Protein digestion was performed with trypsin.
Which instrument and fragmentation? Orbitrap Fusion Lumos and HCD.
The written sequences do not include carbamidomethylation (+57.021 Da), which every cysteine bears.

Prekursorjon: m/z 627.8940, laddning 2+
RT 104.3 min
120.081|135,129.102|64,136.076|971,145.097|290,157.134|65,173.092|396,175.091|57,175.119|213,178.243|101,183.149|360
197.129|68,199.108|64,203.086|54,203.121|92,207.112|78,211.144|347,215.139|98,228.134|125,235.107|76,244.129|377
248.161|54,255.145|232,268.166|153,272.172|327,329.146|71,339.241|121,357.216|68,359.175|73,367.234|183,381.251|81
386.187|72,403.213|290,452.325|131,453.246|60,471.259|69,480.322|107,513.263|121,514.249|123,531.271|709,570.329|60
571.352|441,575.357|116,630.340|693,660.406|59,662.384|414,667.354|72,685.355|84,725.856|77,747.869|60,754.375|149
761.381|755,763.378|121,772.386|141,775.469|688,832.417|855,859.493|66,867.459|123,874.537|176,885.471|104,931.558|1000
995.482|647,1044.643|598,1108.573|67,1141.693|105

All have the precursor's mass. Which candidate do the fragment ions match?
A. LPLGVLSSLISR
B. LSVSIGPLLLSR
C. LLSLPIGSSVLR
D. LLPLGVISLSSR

Pick A, LPLGVLSSLISR.

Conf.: 99%
Peaks accounted for: 931.558 y9; 775.469 y7; 1044.643 y10; 571.352 y11++; 662.384 y6; 183.149 a2; 211.144 b2; 175.119 y1; 367.234 internal-PLGV; 874.537 y8; 268.166 internal-PLG; 452.325 a5; 575.357 y5; 480.322 b5; 1141.693 y11; 381.251 b4; 357.216 internal-GVLS